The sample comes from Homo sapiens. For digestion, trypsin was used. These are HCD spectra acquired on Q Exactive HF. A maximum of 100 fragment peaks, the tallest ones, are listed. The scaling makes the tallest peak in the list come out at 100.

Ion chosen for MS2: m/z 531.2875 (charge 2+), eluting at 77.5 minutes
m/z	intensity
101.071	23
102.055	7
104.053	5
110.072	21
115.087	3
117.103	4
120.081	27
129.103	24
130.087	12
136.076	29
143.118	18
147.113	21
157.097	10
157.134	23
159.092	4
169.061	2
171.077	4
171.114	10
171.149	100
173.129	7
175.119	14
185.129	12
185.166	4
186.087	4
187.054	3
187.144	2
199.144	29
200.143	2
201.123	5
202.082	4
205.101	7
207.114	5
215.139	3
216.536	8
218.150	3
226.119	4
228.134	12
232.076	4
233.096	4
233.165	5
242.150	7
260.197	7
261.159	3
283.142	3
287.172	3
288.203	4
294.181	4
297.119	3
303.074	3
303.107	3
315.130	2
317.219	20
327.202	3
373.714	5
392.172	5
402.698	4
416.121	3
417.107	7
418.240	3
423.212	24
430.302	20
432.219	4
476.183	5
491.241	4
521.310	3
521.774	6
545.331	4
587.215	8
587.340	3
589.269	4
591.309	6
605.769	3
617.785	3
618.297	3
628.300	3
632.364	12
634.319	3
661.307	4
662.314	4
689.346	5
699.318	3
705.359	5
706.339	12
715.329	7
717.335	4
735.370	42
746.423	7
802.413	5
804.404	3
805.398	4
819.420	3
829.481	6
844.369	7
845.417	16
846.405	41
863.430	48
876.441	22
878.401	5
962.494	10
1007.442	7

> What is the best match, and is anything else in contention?
VVQCSDLGLK
Posterior probability: 0.99
Not ruled out: -

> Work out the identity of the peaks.
101.071 Q immonium | 129.103 y1-H2O | 130.087 y1-NH3 | 143.118 int. LG-CO | 147.113 y1 | 171.114 int. LG | 171.149 a2 | 199.144 b2 | 228.134 int. VQ | 232.076 int. QC | 260.197 y2 | 317.219 y3 | 327.202 b3 | 423.212 y8-H2O++ | 430.302 y4 | 432.219 y8++ | 545.331 y5 | 632.364 y6 | 735.370 y7 | 845.417 y8-H2O | 846.405 y8-NH3 | 863.430 y8 | 962.494 y9